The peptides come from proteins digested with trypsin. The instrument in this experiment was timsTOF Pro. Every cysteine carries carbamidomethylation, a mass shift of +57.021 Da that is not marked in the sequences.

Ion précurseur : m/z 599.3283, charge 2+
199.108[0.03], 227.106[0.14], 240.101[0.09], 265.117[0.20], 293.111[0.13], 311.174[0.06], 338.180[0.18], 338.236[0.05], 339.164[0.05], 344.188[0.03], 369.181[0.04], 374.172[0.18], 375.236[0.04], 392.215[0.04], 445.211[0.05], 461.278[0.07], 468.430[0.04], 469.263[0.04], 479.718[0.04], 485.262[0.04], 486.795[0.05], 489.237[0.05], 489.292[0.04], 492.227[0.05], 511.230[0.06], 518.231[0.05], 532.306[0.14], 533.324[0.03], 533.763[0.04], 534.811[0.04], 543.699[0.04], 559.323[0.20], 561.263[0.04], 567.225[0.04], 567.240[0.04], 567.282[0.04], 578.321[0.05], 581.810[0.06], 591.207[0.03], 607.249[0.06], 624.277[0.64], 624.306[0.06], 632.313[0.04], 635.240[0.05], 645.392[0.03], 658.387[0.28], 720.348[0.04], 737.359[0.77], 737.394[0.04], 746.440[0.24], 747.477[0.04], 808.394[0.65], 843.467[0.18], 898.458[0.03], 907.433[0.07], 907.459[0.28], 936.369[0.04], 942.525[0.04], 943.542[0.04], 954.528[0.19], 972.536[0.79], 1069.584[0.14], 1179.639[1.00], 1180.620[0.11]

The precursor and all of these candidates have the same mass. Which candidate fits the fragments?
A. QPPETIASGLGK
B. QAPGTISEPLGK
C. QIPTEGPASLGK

A
How many b and y ions does each candidate match? 7 for A, 1 for B and 1 for C.

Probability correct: 99%
Ion assignments: 461.278 is y5, 532.306 is y6, 645.392 is y7, 720.348 is b7-NH3, 737.394 is b7, 746.440 is y8, 954.528 is y10-H2O, 972.536 is y10, 1069.584 is y11
Likely co-fragmented peptide: EYVAINGDYR/2 at m/z 600.29, with 293.111 is b2, 338.180 is y2, 624.277 is y5, 737.359 is y6, 808.394 is y7, 907.459 is y8